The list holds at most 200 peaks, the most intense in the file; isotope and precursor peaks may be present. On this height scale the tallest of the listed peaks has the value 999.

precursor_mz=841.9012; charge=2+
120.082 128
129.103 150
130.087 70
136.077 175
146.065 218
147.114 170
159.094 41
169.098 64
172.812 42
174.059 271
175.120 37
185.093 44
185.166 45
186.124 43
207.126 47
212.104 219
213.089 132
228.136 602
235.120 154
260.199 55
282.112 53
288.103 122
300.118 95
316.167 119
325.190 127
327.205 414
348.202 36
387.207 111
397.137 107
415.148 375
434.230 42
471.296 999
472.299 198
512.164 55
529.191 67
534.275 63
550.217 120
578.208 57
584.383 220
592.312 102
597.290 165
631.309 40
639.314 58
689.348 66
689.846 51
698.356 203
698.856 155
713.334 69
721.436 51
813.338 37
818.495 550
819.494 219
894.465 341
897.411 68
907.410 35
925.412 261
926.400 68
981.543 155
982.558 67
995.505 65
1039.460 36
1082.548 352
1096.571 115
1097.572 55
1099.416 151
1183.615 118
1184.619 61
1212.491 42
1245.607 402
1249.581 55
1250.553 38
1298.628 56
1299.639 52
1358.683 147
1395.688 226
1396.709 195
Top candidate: [Acetyl]-MNPDSDYPHLPNIK - very high, 99%
Molecular formula: C74H111N19O24S; Explained intensity: 65%; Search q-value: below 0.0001
Ions assigned:
y1+: 147.11
y2+: 260.20
y4+: 471.30
y5+: 584.38
y6+: 721.44
y7+: 818.50
y8+: 981.54
y9+: 1096.57
y10+: 1183.62
y10++: 592.31
y11+: 1298.63
y12+: 1395.69
y12++: 698.36
b1+: 174.06
b2+: 288.10
b9+: 1099.42
b9++: 550.22
b10+: 1212.49
y1-H2O+: 129.10
y1-NH3+: 130.09
y12-H2O++: 689.35
a1+: 146.07
int PD-CO: 185.09
int PH-CO: 207.13
int NP: 212.10
int PD: 213.09
int NI: 228.14
int PH: 235.12
int PDS-H2O: 282.11
int PDS: 300.12
int LPN: 325.19
int PHL: 348.20
int PDSD: 415.15
int PDSDY: 578.21
imm. Y: 136.08
y4+ 13C: 472.30
y12-H2O++ 13C: 689.85
y12++ 13C: 698.86
y7+ 13C: 819.49
y9+ 13C: 1097.57
y10+ 13C: 1184.62
y11+ 13C: 1299.64

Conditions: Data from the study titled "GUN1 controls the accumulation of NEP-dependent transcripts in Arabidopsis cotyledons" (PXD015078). The sample derives from Arabidopsis thaliana. Sample conditions: strain: Col-0; genotype: wild type; material: seedlings (cotyledons); treatment: lincomycin; time: 6 days after sowing; extract: soluble protein fraction. The sample was digested using trypsin. Data were collected on Q Exactive.